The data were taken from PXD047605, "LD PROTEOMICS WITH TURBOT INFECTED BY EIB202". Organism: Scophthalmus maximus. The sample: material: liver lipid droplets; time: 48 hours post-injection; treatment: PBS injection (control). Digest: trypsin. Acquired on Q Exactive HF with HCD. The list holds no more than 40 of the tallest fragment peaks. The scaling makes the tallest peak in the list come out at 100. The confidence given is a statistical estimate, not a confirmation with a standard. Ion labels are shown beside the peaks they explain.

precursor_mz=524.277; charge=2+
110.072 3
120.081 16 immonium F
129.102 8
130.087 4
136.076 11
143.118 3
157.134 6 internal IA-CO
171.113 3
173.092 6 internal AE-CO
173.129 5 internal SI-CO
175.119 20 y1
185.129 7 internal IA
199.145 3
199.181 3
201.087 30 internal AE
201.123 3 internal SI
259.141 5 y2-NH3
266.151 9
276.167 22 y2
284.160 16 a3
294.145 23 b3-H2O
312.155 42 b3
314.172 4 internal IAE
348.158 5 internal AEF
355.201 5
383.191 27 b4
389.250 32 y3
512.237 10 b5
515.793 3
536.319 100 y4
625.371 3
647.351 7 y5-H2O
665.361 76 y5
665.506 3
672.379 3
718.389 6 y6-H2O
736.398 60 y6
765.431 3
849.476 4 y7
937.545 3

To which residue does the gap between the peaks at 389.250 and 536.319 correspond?
With a residue mass of 147.068, phenylalanine (F) matches the gap of 147.069.

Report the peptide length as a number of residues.
9 residues in total.

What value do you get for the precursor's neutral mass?
The neutral mass is 1046.539 Da, from (m/z − 1.00728) × 2.

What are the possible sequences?
(-17.03)-QSIAEFITR
Conf.: almost certain

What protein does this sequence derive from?
alanine transaminase (LOC118318705, A0A8D3CX05), residues 115 to 123; the same sequence is also encoded elsewhere (other genes: 2).

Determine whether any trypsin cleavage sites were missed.
Zero.